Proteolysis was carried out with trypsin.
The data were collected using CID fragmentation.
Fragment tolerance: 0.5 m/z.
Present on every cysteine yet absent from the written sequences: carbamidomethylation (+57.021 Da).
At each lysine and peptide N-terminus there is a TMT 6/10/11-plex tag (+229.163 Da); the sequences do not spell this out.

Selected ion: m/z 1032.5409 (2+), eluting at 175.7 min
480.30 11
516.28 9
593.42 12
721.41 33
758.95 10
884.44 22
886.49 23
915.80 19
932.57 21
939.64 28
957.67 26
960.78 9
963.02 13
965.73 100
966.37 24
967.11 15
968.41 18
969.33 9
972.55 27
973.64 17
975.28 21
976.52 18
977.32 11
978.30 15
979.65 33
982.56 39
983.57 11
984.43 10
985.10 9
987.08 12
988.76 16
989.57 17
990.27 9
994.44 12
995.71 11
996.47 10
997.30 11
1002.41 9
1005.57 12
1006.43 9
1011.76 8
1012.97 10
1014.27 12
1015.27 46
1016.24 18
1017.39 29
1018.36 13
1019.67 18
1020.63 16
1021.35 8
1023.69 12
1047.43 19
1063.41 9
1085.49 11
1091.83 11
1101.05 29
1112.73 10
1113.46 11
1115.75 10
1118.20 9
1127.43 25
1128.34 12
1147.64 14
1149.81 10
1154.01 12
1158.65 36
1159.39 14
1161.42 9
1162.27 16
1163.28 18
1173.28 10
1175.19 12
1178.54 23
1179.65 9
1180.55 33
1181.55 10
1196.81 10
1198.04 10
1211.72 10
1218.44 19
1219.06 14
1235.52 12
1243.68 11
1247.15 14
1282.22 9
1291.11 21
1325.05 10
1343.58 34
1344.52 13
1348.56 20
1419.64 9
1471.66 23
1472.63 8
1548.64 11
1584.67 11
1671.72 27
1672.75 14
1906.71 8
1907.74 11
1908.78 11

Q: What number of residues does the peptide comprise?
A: It has 15 residues.

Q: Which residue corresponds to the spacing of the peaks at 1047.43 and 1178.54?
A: Taking the difference yields 131.11, in agreement with methionine (M), residue mass 131.04.

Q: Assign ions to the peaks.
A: 516.28 -> y4, 886.49 -> y8, 1017.39 -> y9, 1180.55 -> y10, 1343.58 -> y11, 1471.66 -> y12, 1584.67 -> y13, 1671.72 -> y14, 480.30 -> b2, 593.42 -> b3, 721.41 -> b4, 884.44 -> b5, 1047.43 -> b6, 1178.54 -> b7, 1235.52 -> b8, 1348.56 -> b9, 1419.64 -> b10, 1548.64 -> b11, 1023.69 -> precursor-H2O(2+), 1018.36 -> y9 iso1, 1179.65 -> b7 iso1, 1181.55 -> y10 iso1, 1344.52 -> y11 iso1, 1472.63 -> y12 iso1, 1672.75 -> y14 iso1

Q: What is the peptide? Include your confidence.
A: YSLQYYMGLAEELVR - firm, 99%

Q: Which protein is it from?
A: Pyruvate carboxylase, mitochondrial (PC, P11498), residues 718 to 732.

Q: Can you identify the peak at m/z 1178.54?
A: m/z 1178.54 represents b7, namely the first 7 residues (YSLQYYM), charge 1+.

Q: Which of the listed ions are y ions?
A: y4, y8, y9, y10, y11, y12, y13 and y14.

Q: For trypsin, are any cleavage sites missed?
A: None present.